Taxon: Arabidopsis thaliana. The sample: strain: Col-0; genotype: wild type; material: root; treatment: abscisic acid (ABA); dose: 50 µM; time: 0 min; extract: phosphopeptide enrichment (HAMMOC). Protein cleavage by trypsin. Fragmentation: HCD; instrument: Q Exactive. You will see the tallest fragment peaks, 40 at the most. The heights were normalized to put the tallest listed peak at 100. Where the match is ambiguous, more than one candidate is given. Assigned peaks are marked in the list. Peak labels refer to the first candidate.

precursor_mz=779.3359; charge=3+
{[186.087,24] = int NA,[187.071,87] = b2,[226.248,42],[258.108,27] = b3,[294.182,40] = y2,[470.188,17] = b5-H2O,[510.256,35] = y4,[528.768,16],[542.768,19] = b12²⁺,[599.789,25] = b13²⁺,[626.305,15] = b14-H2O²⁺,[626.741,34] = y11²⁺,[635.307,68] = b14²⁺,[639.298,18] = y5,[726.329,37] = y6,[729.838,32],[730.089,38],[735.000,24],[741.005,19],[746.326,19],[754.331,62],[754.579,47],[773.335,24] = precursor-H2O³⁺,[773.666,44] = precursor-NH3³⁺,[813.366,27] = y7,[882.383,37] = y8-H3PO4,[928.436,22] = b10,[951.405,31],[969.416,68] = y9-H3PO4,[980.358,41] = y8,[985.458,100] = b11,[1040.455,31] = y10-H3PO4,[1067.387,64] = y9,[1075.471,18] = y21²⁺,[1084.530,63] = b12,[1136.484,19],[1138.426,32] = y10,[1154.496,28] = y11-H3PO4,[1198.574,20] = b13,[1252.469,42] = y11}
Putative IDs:
* GEATEKPSGAGVNASS[+79.9663]SSESEFK - 55%
* GEATEKPSGAGVNASSS[+79.9663]SESEFK - 35%
* GEATEKPSGAGVNASSSS[+79.9663]ESEFK - 5%
These differ only in where the modification sits.